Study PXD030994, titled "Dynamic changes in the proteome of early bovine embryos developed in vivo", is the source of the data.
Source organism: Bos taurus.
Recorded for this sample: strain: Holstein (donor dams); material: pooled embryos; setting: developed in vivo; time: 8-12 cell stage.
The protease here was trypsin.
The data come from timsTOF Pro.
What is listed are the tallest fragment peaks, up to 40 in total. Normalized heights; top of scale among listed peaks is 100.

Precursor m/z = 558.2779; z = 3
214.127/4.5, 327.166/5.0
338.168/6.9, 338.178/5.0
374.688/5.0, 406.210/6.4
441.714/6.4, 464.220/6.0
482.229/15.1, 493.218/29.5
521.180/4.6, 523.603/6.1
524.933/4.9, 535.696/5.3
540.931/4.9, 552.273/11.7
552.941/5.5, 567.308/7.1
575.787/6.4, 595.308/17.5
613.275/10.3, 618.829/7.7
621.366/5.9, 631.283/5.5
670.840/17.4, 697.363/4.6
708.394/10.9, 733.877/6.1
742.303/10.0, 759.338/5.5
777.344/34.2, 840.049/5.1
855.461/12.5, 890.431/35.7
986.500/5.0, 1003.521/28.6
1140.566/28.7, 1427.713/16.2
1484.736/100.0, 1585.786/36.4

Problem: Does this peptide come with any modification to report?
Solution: No, nothing to report.

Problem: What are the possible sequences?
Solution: STGSSLHILFHSDGSK (almost certain)

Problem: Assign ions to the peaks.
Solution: 493.218 [y5], 777.344 [y7], 890.431 [y8], 1003.521 [y9], 1140.566 [y10], 670.840 [y12(2+)], 1427.713 [y13], 1484.736 [y14], 1585.786 [y15], 759.338 [y7-18], 986.500 [y9-17], 733.877 [y14-18(2+)], 552.273 [parent-18(3+)], 338.178 [int SLH]